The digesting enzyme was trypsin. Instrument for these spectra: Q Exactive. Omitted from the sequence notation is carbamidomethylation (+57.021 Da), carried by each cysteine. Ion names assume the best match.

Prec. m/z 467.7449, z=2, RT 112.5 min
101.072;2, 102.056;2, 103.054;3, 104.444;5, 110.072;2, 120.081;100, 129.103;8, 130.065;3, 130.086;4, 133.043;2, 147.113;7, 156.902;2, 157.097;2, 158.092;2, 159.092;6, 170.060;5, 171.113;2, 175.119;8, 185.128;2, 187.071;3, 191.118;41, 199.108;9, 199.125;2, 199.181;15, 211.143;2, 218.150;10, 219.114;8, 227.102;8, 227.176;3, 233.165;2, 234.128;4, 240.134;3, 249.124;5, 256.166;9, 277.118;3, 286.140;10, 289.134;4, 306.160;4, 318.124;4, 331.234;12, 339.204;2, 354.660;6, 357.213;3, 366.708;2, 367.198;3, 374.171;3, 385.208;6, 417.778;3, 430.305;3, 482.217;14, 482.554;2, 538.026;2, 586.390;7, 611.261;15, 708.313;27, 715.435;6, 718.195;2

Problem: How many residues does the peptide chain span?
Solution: 7 residues long.

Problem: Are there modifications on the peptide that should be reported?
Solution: No modifications to list.

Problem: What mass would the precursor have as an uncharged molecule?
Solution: 933.475 Da, obtained as 2 × (m/z − 1.00728).

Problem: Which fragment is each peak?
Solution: 175.12 is y1; 482.22 is y3; 611.26 is y4; 708.31 is y5; 354.66 is y5^2; 227.18 is b2; 158.09 is y1-NH3; 318.12 is y2-NH3; 199.18 is a2; 199.11 is PE-CO internal; 211.14 is LP internal; 227.10 is PE internal; 249.12 is EF-CO internal; 277.12 is EF internal; 374.17 is PEF internal; 102.06 is imm E; 120.08 is imm F; 133.04 is imm C(cam)

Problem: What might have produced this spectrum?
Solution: ILPEFCR
Match probability: 90%

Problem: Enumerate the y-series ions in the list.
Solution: y1, y3, y4 and y5.

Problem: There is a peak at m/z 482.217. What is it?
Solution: What appears at m/z 482.217 is y3, namely the last 3 residues (FCR), charge 1+.

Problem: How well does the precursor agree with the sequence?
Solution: The calculated value is m/z 467.7444, and the resulting error is +1.1 ppm.